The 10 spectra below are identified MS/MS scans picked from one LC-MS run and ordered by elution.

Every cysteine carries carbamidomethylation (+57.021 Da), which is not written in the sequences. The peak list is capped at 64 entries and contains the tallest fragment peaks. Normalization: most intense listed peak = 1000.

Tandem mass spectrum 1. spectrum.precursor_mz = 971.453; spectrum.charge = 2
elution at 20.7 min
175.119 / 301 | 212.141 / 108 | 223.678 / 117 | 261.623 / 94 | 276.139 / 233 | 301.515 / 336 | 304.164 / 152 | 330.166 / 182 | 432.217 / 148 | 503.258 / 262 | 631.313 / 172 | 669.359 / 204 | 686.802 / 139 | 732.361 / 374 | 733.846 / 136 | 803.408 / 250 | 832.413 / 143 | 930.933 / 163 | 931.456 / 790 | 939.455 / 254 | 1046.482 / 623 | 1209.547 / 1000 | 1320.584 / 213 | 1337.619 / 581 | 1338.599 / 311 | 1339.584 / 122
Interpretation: LTDM[Oxidation]KQYDQATQAQER
Assignment confidence: very high, 99%
Other candidates: none in contention
Explained intensity: 79%; Backbone bonds with an ion: 12 of 15; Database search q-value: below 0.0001
Fragment ions:
1209.547 → y10
931.456 → y8
1046.482 → y9
1337.619 → y11
732.361 → y6
175.119 → y1
503.258 → y4
939.455 → parent-64^2
803.408 → y7
276.139 → M[Oxidation]K internal
1320.584 → y11-17
669.359 → b6-64
330.166 → b3
631.313 → y5
304.164 → y2
432.217 → y3
832.413 → b7-64

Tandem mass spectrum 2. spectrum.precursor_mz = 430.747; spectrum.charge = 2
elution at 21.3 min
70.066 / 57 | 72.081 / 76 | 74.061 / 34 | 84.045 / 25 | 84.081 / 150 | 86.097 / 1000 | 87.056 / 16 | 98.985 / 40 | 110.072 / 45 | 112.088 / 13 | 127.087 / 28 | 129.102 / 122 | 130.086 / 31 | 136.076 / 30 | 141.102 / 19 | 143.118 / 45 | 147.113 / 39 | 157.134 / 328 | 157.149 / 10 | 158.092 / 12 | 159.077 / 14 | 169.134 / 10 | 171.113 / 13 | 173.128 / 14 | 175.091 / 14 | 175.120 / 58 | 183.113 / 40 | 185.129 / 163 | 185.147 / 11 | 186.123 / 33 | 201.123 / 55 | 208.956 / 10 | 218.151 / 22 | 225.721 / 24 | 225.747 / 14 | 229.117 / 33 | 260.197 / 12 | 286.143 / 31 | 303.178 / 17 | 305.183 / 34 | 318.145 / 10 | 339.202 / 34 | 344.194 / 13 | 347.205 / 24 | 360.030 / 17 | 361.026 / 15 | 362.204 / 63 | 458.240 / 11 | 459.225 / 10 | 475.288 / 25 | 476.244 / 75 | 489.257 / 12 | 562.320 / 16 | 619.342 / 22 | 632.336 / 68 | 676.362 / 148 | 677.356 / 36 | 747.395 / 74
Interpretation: LAGGSLGSAK
Assignment confidence: very high, 99%
Other candidates: none in contention
Explained intensity: 70%; Backbone bonds with an ion: 9 of 9; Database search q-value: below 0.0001; Protein match: S8 family serine peptidase (OGH68_12015, A0ABY6I573); Protein positions: 938-947
Fragment ions:
86.097 → imm L/I
157.134 → a2
185.129 → b2
84.081 → imm K-17
676.362 → y8
129.102 → y1-18
747.395 → y9
362.204 → y4
201.123 → y2-17
143.118 → LG-28 internal
147.113 → y1
305.183 → y3
130.086 → y1-17
475.288 → y5
218.151 → y2
619.342 → y7
562.320 → y6
159.077 → SA internal
344.194 → y4-18
171.113 → LG internal

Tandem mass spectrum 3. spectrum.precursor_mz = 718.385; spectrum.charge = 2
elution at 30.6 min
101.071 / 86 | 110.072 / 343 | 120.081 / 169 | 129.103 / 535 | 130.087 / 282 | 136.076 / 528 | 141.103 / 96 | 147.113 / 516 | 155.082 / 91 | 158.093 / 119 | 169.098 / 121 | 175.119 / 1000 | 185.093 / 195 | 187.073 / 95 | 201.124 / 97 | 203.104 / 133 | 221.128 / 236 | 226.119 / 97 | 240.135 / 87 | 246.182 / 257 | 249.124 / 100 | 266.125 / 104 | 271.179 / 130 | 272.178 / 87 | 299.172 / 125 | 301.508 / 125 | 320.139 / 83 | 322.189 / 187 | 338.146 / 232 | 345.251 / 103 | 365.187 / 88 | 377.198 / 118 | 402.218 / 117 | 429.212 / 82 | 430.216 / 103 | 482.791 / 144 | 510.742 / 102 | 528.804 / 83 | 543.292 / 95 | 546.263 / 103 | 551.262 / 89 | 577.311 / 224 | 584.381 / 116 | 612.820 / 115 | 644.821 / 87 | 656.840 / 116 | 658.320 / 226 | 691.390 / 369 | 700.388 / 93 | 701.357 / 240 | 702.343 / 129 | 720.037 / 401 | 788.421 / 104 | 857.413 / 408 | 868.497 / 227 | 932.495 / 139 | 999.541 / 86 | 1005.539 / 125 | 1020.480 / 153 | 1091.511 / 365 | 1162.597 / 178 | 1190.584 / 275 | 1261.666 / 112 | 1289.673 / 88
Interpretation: RSLGEDAQYAVVK
Assignment confidence: very high, 99%
Other candidates: none in contention
Explained intensity: 37%; Backbone bonds with an ion: 8 of 12; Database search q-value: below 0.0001
Fragment ions:
129.103 → y1-18
136.076 → imm Y
147.113 → y1
857.413 → b8
1091.511 → b10
130.087 → y1-17
1190.584 → b11
246.182 → y2
658.320 → b6
1162.597 → a11
1020.480 → b9
345.251 → y3
546.263 → b10^2
510.742 → b9^2
543.292 → b5
365.187 → b7^2
101.071 → imm Q
429.212 → b8^2

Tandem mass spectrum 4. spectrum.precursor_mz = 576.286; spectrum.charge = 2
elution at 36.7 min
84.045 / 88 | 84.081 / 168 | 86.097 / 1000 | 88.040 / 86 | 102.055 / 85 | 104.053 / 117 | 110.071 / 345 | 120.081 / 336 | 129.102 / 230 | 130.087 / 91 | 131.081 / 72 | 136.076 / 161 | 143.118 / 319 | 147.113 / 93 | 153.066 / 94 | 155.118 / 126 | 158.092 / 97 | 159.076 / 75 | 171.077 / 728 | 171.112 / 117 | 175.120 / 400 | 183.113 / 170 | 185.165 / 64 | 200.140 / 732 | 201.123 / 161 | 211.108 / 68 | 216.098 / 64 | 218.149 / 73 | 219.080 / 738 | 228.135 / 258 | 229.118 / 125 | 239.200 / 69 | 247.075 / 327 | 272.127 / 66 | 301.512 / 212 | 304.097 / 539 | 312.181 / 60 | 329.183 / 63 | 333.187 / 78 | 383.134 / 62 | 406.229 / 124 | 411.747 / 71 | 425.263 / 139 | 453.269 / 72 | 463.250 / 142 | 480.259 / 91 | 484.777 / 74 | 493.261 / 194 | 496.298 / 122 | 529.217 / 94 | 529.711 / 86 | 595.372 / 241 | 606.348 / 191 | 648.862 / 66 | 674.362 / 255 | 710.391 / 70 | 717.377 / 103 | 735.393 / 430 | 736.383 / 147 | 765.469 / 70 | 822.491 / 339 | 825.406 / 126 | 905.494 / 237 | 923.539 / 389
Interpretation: DMGIELSSTAK
Assignment confidence: very high, 99%
Other candidates: none in contention
Explained intensity: 46%; Backbone bonds with an ion: 8 of 10; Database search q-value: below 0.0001; Protein match: ATP-dependent Clp protease ATP-binding subunit (OGH68_20580, A0ABY6ICN5); Protein positions: 743-753
Fragment ions:
86.097 → imm L/I
219.080 → a2
200.140 → y2-18
304.097 → b3
735.393 → y7
247.075 → b2
905.494 → y9
129.102 → y1-18
493.261 → y5
606.348 → y6
84.081 → imm K-17
201.123 → y2-17
406.229 → y4
104.053 → imm M
717.377 → y7-18
147.113 → y1
130.087 → y1-17
84.045 → imm E-18
88.040 → a1
102.055 → imm E
218.149 → y2

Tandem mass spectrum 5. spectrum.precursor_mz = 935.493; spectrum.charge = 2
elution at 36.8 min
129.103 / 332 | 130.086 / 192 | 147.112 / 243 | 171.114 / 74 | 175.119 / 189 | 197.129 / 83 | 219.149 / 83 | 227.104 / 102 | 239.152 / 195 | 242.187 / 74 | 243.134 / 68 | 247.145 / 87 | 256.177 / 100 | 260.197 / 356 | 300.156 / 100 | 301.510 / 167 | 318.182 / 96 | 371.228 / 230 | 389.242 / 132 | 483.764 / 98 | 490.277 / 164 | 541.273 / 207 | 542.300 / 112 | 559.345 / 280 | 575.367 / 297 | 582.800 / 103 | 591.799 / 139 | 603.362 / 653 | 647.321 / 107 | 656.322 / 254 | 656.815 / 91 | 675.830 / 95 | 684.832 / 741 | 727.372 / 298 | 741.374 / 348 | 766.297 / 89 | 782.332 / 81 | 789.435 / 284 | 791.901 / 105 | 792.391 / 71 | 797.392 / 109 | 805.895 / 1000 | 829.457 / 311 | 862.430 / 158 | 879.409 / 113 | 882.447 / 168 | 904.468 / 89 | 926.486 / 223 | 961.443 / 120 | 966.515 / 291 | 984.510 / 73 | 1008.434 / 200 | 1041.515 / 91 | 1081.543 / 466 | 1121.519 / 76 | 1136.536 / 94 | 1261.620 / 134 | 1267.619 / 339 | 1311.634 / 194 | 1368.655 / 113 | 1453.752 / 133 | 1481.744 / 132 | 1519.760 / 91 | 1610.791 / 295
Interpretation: VRAYLPEHDTEGLEIK
Assignment confidence: very high, 99%
Other candidates: none in contention
Explained intensity: 78%; Backbone bonds with an ion: 12 of 15; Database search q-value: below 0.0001
Fragment ions:
805.895 → b14^2
684.832 → b12^2
603.362 → b5
1081.543 → b9
260.197 → y2
741.374 → b13^2
1267.619 → y11
129.103 → y1-18
829.457 → b7
575.367 → a5
1610.791 → b14
966.515 → b8
789.435 → y7
559.345 → y5
656.322 → b11^2
147.112 → y1
371.228 → y3-18
926.486 → parent-18^2
541.273 → b9^2
239.152 → b2-17
1311.634 → b11
130.086 → y1-17
490.277 → b4
862.430 → b15^2
591.799 → b10^2
1453.752 → a13
1481.744 → b13
389.242 → y3
1368.655 → b12
647.321 → b11-18^2
582.800 → b10-18^2
227.104 → PE internal
300.156 → EGL internal
256.177 → b2
483.764 → b8^2
675.830 → b12-18^2
1041.515 → y9
904.468 → y8
171.114 → GL internal
242.187 → y2-18
243.134 → LE internal

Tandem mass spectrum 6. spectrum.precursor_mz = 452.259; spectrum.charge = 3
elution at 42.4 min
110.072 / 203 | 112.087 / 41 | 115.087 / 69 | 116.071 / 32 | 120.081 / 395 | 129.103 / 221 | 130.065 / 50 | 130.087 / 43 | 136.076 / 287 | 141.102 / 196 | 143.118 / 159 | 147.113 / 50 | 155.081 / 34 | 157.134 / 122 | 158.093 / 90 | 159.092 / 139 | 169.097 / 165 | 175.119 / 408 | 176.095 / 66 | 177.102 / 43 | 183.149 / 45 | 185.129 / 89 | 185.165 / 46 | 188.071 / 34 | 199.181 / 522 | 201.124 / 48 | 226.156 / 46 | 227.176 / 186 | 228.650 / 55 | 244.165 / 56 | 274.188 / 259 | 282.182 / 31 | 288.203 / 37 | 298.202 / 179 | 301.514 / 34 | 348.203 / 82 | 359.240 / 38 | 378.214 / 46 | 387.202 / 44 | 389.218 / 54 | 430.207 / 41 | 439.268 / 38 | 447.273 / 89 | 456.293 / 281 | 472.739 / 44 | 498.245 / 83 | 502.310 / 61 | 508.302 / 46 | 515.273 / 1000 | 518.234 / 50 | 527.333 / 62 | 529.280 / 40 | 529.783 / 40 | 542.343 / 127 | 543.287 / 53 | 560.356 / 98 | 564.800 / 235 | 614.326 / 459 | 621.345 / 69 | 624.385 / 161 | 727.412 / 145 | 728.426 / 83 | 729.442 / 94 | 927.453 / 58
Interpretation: LLALTGRDPGWR
Assignment confidence: very high, 99%
Other candidates: none in contention
Explained intensity: 37%; Backbone bonds with an ion: 6 of 11; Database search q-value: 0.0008
Fragment ions:
515.273 → y4
199.181 → a2
175.119 → y1
564.800 → y10^2
227.176 → b2
159.092 → imm W
158.093 → y1-17
498.245 → y4-17
621.345 → y11^2
927.453 → y8-17
472.739 → y8^2
430.207 → TGRD internal
112.087 → imm R-17
529.783 → y9^2 M+1
529.280 → y9^2
Likely also present: PLHVLPAPAPALR [z=3] - y2 288.203, b3 348.203, y3 359.240, b4 447.273, y4 456.293, y5 527.333, b5 560.356, y6 624.385

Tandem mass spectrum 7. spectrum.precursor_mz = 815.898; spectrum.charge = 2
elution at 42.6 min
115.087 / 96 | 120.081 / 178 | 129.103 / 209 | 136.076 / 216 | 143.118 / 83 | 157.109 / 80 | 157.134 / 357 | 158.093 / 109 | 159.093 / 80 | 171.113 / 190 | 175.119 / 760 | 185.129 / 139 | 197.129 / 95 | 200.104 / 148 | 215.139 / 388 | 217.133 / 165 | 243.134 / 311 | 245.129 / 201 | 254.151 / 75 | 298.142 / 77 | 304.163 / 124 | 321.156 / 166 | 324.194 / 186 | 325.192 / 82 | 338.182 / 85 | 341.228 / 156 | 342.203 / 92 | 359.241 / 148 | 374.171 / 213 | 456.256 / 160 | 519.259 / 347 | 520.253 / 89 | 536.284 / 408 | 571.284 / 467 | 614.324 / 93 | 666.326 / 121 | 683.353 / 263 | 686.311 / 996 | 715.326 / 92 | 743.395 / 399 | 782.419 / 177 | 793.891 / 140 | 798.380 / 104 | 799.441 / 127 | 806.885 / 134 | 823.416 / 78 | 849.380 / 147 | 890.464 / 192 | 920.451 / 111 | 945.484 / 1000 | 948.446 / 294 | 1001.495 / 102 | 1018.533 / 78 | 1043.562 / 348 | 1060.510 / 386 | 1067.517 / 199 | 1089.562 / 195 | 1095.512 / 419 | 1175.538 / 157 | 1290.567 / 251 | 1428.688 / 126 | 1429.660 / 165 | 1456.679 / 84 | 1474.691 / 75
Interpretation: ALRDDDYVFPTYR
Assignment confidence: very high, 99%
Other candidates: none in contention
Explained intensity: 65%; Backbone bonds with an ion: 10 of 12; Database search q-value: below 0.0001; Protein match: Pyruvate dehydrogenase (Acetyl-transferring) E1 component subunit alpha (pdhA, A0ABY6IC87); Protein positions: 102-114
Fragment ions:
945.484 → y7
686.311 → b6
175.119 → y1
571.284 → b5
1095.512 → b9
536.284 → y4
1060.510 → y8
157.134 → a2
519.259 → y4-17
948.446 → b8
683.353 → y5
1290.567 → y10
136.076 → imm Y
245.129 → FP internal
1067.517 → a9
120.081 → imm F
782.419 → y6
321.156 → y2-17
217.133 → FP-28 internal
456.256 → b4
1175.538 → y9
341.228 → b3
849.380 → b7
185.129 → b2
806.885 → parent-18^2
1428.688 → a12
666.326 → y5-17
920.451 → a8
158.093 → y1-17
715.326 → y11-17^2
338.182 → y2
1456.679 → b12
157.109 → y1-18
Likely also present: EIVAQAQFPAEVAEK [z=2] - b2 243.134, b3 342.203, y7 743.395, y8 890.464, y10 1089.562

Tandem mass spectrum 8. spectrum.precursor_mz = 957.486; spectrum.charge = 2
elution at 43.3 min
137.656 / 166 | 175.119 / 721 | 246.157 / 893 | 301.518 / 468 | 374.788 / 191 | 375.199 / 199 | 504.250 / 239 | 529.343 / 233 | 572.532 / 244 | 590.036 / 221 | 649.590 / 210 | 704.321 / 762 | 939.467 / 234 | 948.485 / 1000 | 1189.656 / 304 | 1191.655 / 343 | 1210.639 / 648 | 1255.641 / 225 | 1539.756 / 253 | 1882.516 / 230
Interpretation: EQAALLRAELDAEEEAR
Assignment confidence: high, 90%
Other candidates: none in contention
Explained intensity: 61%; Backbone bonds with an ion: 5 of 16; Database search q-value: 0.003; Protein match: Pyruvate dehydrogenase (Acetyl-transferring) E1 component subunit alpha (pdhA, A0ABY6IHU1); Protein positions: 364-380
Fragment ions:
948.485 → parent-18^2
246.157 → y2
704.321 → y6
175.119 → y1
1210.639 → b11
1539.756 → b14
504.250 → y4
375.199 → y3

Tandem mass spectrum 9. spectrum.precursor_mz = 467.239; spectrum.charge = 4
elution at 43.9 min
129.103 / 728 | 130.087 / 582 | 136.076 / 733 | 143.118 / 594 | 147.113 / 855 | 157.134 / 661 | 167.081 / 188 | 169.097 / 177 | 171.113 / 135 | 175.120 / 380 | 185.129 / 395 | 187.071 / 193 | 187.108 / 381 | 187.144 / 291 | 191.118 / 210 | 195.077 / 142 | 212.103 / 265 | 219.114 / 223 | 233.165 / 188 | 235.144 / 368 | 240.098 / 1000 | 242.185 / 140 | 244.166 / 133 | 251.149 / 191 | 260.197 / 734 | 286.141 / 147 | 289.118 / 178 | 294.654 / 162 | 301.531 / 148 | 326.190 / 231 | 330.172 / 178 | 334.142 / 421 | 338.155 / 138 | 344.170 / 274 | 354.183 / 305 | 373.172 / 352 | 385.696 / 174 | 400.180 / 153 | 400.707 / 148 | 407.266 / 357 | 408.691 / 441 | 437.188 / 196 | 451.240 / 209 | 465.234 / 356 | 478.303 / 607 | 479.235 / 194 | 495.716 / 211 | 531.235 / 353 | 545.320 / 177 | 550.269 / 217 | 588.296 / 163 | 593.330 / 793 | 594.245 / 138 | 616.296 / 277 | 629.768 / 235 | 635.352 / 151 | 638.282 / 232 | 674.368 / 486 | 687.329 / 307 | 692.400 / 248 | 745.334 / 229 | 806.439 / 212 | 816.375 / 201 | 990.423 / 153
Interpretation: IAGGNHLHEMNVDAFLK
Assignment confidence: very high, 99%
Other candidates: none in contention
Explained intensity: 38%; Backbone bonds with an ion: 10 of 16; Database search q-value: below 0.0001; Protein match: M48 family metallopeptidase (OGH68_11715, A0ABY6I8A6); Protein positions: 212-228
Fragment ions:
147.113 → y1
593.330 → y5
260.197 → y2
129.103 → y1-18
157.134 → a2
478.303 → y4
130.087 → y1-17
334.142 → DAF internal
185.129 → b2
407.266 → y3
465.234 → b9^2
692.400 → y6
550.269 → b6
806.439 → y7
400.180 → NVDA internal
286.141 → VDA internal
242.185 → y2-18

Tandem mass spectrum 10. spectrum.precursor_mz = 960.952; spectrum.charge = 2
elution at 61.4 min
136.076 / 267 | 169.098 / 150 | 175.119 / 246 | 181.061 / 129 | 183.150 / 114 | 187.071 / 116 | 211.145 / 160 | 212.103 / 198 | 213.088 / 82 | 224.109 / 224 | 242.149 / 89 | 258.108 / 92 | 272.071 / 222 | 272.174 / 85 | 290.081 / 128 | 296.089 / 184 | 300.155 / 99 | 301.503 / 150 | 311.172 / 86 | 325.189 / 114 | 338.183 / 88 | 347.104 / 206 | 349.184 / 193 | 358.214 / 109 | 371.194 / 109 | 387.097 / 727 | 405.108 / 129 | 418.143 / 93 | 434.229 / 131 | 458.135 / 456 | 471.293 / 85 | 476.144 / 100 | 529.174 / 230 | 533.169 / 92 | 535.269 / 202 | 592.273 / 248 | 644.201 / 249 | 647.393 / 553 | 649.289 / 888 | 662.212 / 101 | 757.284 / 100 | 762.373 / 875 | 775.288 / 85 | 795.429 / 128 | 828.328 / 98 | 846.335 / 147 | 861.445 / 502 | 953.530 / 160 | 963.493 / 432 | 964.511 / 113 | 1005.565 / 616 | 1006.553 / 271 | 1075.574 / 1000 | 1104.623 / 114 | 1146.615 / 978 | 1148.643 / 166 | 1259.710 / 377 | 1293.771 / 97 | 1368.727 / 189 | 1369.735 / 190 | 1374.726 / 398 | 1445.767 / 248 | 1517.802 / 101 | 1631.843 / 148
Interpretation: ECDAADLALTVLGGGESSR
Assignment confidence: very high, 99%
Other candidates: none in contention
Explained intensity: 62%; Backbone bonds with an ion: 13 of 18; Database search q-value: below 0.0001; Protein match: Insulinase family protein (OGH68_27895, A0ABY6ID21); Protein positions: 274-292
Fragment ions:
1075.574 → y11
1146.615 → y12
649.289 → y7
762.373 → y8
387.097 → b3-18
861.445 → y9
458.135 → b4-18
1374.726 → y14
1259.710 → y13
644.201 → b6-18
592.273 → y6
1445.767 → y15
175.119 → y1
529.174 → b5-18
272.071 → b2-18
347.104 → CDA internal
349.184 → y3
1631.843 → y17
846.335 → b8
405.108 → b3
290.081 → b2
187.071 → DA internal
371.194 → AADL internal
662.212 → b6
476.144 → b4
757.284 → b7-18
300.155 → ADL internal
828.328 → b8-18
418.143 → CDAA internal
258.108 → DAA internal
775.288 → b7

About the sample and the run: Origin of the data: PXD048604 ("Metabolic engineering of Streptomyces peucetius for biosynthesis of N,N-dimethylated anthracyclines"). organism=Streptomyces peucetius subsp. caesius. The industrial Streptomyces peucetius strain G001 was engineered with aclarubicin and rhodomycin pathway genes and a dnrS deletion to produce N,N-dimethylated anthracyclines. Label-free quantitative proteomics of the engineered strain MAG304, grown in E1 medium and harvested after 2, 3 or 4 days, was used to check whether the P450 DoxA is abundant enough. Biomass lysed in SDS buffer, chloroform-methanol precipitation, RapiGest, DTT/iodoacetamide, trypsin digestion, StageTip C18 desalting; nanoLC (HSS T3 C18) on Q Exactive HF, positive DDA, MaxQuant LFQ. Peptides were produced with trypsin as the protease. Data were collected with HCD fragmentation on Q Exactive HF.